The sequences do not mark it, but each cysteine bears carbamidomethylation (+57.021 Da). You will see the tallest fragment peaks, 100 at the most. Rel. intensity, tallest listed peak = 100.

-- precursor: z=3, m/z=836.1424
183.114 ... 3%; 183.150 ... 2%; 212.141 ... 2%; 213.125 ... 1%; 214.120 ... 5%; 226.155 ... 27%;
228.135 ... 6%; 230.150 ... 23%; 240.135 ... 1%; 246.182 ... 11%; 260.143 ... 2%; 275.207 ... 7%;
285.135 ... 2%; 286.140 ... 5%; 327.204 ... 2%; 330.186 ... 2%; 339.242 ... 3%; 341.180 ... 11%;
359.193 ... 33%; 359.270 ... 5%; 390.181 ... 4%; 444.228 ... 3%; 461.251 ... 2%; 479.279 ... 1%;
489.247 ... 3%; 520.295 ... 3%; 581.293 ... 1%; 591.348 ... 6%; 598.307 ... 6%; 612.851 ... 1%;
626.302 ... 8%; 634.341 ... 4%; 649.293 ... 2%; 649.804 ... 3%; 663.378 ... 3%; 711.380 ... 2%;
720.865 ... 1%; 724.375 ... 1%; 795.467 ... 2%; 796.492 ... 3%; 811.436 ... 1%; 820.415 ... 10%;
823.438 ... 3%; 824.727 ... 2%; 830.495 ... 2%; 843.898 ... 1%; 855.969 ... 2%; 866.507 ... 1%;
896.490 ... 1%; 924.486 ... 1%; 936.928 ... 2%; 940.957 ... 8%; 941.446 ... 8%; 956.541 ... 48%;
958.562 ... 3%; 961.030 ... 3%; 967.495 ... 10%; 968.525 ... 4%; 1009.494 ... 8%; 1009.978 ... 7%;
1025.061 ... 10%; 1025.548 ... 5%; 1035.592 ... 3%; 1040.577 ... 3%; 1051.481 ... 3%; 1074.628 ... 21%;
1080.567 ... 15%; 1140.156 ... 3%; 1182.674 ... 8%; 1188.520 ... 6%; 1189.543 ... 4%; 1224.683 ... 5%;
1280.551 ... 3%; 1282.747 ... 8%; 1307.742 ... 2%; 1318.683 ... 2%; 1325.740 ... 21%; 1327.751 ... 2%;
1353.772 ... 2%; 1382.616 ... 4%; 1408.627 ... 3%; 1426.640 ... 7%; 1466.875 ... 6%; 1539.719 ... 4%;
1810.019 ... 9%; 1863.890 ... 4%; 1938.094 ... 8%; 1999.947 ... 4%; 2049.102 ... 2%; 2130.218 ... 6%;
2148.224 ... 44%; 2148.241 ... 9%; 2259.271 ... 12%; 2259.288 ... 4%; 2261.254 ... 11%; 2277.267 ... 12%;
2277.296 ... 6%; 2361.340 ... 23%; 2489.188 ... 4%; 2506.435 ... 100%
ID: TKEPLKVEDIATPKPSGEQVLVK (0.99)
Mods: none
Monoisotopic mass: 2505.4054 Da
Precursor mass error: -0.0 ppm
Share of listed intensity explained: 63%
Bonds covered: 15 of 22
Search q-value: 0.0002
From protein: NAD-dependent alcohol dehydrogenase (adh2, A0A060HK42)
Location: 12-34
Taxon: Nitrososphaera viennensis
Order not fixed by the main ion series: T1-K2, P4-L5, E8-D9, P13-K14, P15-G17, V22-K23
Peak identities: 2506.44: p; 956.54: y9; 2148.22: y20; 359.19: b3; 226.16: int PK; 230.15: b2; 1325.74: b12; 1074.63: y20²⁺; 2277.27: y21; 2259.27: y21-H2O; 341.18: b3-H2O; 2261.25: b21; 246.18: y2; 1025.06: b19²⁺; 1810.02: y17; 1282.75: y12; 1938.09: y18; 2130.22: y20-H2O; 228.14: int QV; 591.35: y11²⁺; 1466.88: y14; 359.27: y3; 1224.68: b11; 1040.58: b9; 339.24: int PLK; 663.38: b12²⁺; 961.03: b18²⁺; 796.49: b7; 2049.10: b19; 1307.74: b12-H2O; 1353.77: y13; 212.14: b2-H2O; 327.20: int TPK; 855.97: y16²⁺; 612.85: b11²⁺; 896.49: b17²⁺; 213.13: b2-NH3

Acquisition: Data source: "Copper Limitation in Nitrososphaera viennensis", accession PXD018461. The sample under study is from Nitrososphaera viennensis EN76. Sample conditions: strain: EN76; material: cells; treatment: copper limitation (TETA chelator); time: 13 days; extract: TRIzol protein extract. The proteins underwent trypsin digestion. MS instrument: Q Exactive Plus. The software merged each recognised isotope cluster into one peak at charge 1.